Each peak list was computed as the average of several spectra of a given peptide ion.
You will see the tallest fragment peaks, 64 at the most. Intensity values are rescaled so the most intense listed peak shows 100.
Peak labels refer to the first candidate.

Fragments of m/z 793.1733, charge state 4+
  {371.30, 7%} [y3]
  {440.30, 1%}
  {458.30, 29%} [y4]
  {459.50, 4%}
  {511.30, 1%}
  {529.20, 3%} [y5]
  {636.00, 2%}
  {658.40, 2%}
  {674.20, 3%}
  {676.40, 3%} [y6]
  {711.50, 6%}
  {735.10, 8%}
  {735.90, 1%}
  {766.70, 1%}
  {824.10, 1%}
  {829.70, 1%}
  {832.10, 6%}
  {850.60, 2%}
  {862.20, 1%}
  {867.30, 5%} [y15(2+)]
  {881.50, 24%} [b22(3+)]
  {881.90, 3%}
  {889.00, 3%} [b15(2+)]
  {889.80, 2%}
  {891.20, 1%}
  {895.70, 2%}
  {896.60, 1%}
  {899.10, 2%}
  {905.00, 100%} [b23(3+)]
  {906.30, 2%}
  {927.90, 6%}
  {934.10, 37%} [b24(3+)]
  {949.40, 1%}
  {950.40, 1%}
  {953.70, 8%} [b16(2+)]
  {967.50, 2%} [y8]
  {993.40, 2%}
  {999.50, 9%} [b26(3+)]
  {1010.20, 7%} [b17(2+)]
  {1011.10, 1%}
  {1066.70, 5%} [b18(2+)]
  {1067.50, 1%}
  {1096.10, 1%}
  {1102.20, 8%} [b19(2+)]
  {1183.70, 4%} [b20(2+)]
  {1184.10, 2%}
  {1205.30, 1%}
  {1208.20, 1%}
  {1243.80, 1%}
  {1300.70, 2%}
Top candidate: M[+15.9949]RPEVEQELAHTLLLELLAYQFASPVR
Estimated confidence: confident
Mods: oxidation on M1; Elemental formula: C143H229N37O42S; Bond coverage: 12 of 26; Source protein: Fatty acid synthase subunit alpha (fas2, Q10289); Protein's organism: Schizosaccharomyces pombe

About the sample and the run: The analysed material came from Schizosaccharomyces pombe. Frag. method: CID. Fragments were measured at unit resolution, so match them within 0.5 m/z.